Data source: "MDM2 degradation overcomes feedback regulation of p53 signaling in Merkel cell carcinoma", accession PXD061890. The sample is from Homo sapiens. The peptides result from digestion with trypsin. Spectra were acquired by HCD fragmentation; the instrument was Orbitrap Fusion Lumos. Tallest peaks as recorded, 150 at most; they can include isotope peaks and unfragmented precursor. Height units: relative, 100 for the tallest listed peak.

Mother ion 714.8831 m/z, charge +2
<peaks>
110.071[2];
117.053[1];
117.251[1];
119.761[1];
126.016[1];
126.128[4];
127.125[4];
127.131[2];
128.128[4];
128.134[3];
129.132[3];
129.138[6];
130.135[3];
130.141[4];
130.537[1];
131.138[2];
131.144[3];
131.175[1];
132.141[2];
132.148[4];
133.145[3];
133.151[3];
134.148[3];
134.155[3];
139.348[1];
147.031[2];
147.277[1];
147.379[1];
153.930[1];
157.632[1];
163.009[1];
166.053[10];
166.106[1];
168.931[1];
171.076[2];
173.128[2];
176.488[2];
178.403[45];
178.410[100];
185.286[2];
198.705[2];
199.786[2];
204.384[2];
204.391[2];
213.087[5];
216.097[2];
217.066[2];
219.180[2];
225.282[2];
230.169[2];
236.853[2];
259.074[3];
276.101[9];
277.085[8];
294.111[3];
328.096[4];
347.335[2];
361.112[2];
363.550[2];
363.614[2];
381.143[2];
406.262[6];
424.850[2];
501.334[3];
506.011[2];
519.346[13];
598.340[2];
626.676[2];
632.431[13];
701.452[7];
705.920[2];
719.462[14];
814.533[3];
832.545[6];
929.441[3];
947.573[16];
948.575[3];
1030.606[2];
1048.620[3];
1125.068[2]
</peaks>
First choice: [TMTpro]-TIISLDTSQM[Oxidation] - 0.99
Monoisotopic mass: 1427.7502 Da | Error: +1.0 ppm | Bonds covered: 9 of 9
Annotated peaks: 166.053 y1 | 294.111 y2 | 381.143 y3 | 406.262 b1 | 519.346 b2 | 632.431 b3 | 719.462 b4 | 832.545 b5 | 947.573 b6 | 1048.620 b7 | 276.101 y2-H2O | 277.085 y2-NH3 | 501.334 b2-H2O | 701.452 b4-H2O | 814.533 b5-H2O | 1030.606 b7-H2O | 126.128 reporter | 127.125 reporter | 127.131 reporter | 128.128 reporter | 128.134 reporter | 129.132 reporter | 129.138 reporter | 130.135 reporter | 130.141 reporter | 131.138 reporter | 131.144 reporter | 132.141 reporter | 132.148 reporter | 133.145 reporter | 133.151 reporter | 134.148 reporter | 134.155 reporter | 948.575 b6 isotope